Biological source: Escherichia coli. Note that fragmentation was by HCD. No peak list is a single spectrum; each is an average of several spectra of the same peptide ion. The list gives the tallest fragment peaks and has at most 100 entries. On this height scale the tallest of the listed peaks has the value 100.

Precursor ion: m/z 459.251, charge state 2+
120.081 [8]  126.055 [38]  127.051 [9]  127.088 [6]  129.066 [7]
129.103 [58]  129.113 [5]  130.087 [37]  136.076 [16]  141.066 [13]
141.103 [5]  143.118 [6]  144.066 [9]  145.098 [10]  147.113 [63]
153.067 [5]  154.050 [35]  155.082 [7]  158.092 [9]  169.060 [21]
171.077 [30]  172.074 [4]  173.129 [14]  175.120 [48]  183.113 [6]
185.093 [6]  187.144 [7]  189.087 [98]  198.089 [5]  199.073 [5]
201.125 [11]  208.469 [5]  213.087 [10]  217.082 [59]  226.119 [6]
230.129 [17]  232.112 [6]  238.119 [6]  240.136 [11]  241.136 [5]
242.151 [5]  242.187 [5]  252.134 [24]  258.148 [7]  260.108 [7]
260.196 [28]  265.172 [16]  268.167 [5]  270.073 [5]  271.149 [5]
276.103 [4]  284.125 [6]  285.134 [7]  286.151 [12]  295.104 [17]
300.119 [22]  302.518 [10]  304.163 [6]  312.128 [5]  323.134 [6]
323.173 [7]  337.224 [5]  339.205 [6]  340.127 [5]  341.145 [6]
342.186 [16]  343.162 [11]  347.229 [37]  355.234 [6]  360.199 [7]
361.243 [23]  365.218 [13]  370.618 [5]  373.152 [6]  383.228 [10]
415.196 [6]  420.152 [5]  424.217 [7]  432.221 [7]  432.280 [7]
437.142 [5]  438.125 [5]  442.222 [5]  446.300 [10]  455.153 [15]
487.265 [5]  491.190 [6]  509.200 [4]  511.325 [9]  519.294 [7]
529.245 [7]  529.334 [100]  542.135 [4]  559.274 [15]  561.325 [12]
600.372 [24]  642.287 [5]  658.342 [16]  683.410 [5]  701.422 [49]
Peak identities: 147.11 -> y1 | 260.20 -> y2 | 361.24 -> y3 | 432.28 -> y4 | 529.33 -> y5 | 265.17 -> y5++ | 600.37 -> y6 | 701.42 -> y7 | 217.08 -> b2 | 129.10 -> y1-H2O | 130.09 -> y1-NH3 | 242.19 -> y2-H2O | 511.33 -> y5-H2O | 683.41 -> y7-H2O | 199.07 -> b2-H2O | 300.12 -> b3-H2O | 189.09 -> a2 | 240.14 -> int(APA) | 383.23 -> int(PATL)
Suggested sequence: SETAPATLK (almost certain)
Molecular formula: C39H68N10O15
Theoretical neutral mass: 916.4866 Da
Protein's organism: Escherichia coli